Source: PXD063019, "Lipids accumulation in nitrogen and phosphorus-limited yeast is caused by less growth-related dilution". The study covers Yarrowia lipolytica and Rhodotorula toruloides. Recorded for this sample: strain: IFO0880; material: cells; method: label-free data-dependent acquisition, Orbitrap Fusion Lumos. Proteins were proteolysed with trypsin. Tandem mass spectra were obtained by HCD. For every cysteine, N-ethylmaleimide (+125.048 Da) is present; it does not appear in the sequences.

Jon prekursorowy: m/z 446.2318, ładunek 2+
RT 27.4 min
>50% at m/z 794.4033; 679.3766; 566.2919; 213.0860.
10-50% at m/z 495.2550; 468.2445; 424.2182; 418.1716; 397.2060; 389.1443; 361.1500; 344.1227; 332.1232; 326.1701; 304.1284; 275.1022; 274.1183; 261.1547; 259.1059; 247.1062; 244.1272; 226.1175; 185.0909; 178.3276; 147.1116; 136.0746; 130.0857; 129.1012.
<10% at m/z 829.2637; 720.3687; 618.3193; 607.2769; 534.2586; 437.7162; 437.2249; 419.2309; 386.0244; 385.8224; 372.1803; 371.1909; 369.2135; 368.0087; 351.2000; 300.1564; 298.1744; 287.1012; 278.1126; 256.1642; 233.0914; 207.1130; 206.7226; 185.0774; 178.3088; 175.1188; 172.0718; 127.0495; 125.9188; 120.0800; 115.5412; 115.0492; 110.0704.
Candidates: {"PDLAAYNK": "secure"}
Modifications: none
Calculated mass: 890.4498 Da
Precursor mass error: -0.8 ppm
Share of listed intensity explained: 64%
Bonds covered: 7 of 7
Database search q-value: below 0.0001
Order not fixed by the main ion series: none
Ion assignments: 794.4033 is y7, 213.0860 is b2, 679.3766 is y6, 566.2919 is y5, 185.0909 is a2, 261.1547 is y2, 495.2550 is y4, 129.1012 is y1-H2O, 326.1701 is b3, 424.2182 is y3, 136.0746 is immonium Y, 147.1116 is y1, 468.2445 is b5, 397.2060 is b4, 244.1272 is y2-NH3, 130.0857 is y1-NH3, 437.2249 is precursor-H2O++, 371.1909 is int(DLAA), 437.7162 is precursor-NH3++, 300.1564 is int(DLA), 369.2135 is a4, 256.1642 is int(LAA), 298.1744 is a3, 278.1126 is int(YN), 419.2309 is int(LAAY)